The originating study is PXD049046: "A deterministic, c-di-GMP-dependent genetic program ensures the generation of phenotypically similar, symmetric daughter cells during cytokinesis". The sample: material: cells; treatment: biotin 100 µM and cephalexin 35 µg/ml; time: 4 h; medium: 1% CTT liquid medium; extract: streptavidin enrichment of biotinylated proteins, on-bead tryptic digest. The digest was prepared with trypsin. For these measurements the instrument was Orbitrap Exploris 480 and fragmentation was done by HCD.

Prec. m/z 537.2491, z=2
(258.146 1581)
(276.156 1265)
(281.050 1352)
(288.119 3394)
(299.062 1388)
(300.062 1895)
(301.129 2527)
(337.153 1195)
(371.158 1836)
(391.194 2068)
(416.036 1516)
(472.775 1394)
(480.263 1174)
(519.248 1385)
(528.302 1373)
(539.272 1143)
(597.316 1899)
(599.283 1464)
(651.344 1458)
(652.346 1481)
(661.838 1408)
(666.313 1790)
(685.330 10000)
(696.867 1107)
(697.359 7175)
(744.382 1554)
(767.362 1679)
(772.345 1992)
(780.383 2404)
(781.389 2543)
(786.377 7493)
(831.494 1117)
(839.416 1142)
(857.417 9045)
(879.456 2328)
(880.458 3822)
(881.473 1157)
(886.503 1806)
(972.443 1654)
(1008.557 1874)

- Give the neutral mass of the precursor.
  With 1.00728 as the proton mass, (m/z − 1.00728) × 2 = 1072.484 Da.

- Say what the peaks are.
  y3 +TDR at 391.19, y5 +FF at 685.33, y6 +T at 786.38, y7 +A at 857.42, y8 +D at 972.44, b3 +TDA at 288.12, b4-H2O at 371.16

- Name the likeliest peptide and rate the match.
  1. TDATFFTDR 99%

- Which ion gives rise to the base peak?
  The ion y5 gives the peak at m/z 685.330; it corresponds to the last 5 residues (FFTDR), charge 1+.

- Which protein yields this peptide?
  Xaa-Pro aminopeptidase (BHS09_09650, A0AAE6FY86), residues 149 to 157; the same sequence is also encoded elsewhere (other genes: 1).

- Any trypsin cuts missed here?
  Count: 0.